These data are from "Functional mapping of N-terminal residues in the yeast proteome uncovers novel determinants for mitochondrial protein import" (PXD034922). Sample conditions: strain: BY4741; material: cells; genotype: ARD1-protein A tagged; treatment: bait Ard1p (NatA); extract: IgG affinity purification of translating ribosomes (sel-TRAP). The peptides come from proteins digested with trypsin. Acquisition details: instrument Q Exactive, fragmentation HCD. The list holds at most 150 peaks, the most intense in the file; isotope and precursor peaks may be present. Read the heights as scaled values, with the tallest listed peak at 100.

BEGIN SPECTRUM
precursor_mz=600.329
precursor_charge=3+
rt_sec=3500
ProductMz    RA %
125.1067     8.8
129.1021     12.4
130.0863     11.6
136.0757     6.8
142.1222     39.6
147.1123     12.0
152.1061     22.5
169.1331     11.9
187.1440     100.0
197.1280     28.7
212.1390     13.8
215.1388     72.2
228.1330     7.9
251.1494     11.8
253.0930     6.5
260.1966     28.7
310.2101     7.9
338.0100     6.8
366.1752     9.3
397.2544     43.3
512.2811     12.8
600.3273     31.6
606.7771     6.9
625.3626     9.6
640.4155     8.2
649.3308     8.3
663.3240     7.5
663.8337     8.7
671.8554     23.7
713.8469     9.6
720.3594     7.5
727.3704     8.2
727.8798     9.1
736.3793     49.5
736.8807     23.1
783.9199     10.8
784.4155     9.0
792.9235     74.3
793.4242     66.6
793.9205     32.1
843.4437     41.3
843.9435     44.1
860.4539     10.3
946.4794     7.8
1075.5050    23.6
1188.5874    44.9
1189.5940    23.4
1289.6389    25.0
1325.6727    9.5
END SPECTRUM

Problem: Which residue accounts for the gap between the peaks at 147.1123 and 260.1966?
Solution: The peaks are 113.0843 apart, matching leucine or isoleucine (L/I) with residue mass 113.0841.

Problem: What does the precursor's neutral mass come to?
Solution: 1797.965 Da, calculated as (m/z − 1.00728) × 3.

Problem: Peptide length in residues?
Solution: 15 amino acid residues.

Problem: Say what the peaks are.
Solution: 147.1123 is y1 | 260.1966 is y2 | 397.2544 is y3 | 512.2811 is y4 | 625.3626 is y5 | 671.8554 is y11++ | 736.3793 is y12++ | 792.9235 is y13++ | 843.4437 is y14++ | 215.1388 is b2 | 129.1021 is y1-H2O | 130.0863 is y1-NH3 | 1325.6727 is y11-NH3 | 727.3704 is y12-H2O++ | 783.9199 is y13-H2O++ | 197.1280 is b2-H2O | 310.2101 is b3-H2O | 187.1440 is a2 | 600.3273 is p+++ | 251.1494 is HL internal | 253.0930 is DH internal | 366.1752 is LDH internal | 736.8807 is y12++ M+1 | 784.4155 is y13-H2O++ M+1 | 793.4242 is y13++ M+1 | 793.9205 is y13++ M+2 | 843.9435 is y14++ M+1

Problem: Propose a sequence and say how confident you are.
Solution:
1. LTLEEGRDFLLDHLK (very high, 99%)

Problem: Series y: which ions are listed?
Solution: y1, y2, y3, y4, y5, y11, y12, y13 and y14.

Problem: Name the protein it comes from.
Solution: [NU+] prion formation protein 1 (NEW1, Q08972), residues 474 to 488.

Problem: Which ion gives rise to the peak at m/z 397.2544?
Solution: The peak at m/z 397.2544 comes from y3, that is, the last 3 residues (HLK), charge 1+.

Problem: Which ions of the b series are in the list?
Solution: b2.